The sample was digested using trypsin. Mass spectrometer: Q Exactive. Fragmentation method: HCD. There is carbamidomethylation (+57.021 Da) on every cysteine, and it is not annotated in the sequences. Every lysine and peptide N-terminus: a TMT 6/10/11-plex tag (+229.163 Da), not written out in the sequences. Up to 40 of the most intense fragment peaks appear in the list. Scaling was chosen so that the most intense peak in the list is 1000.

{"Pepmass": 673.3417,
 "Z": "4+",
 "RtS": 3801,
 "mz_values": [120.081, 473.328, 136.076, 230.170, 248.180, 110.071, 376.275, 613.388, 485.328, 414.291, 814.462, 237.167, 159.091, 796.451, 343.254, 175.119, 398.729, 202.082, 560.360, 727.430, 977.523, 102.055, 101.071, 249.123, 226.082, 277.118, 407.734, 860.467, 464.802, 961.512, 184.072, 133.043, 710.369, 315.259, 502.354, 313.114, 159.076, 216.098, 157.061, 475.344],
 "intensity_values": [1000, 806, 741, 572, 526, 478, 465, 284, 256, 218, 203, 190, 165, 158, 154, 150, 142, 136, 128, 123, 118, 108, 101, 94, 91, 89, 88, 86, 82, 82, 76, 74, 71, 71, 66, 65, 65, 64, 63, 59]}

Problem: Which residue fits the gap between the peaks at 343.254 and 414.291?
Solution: Peak-to-peak difference 71.037; matches alanine (A), residue mass 71.037.

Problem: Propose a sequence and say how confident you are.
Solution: IAAQNSYFENSGAFTGENSPK
Estimated confidence: 99%

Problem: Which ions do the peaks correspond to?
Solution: y1 at 376.275, y2 at 473.328, y2++ at 237.167, y3 at 560.360, y6 at 860.467, y7 at 961.512, b1 at 343.254, b2 at 414.291, b3 at 485.328, b4 at 613.388, b5 at 727.430, b6 at 814.462, b7 at 977.523, b6-H2O at 796.451, a1 at 315.259, TG internal at 159.076, NS-H2O internal at 184.072, NS internal at 202.082, SGA internal at 216.098, FT internal at 249.123, FE internal at 277.118, imm. Q at 101.071, imm. E at 102.055, imm. F at 120.081, imm. Y at 136.076, intact tag at 230.170

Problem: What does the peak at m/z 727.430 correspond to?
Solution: m/z 727.430 represents b5, namely the first 5 residues (IAAQN), charge 1+.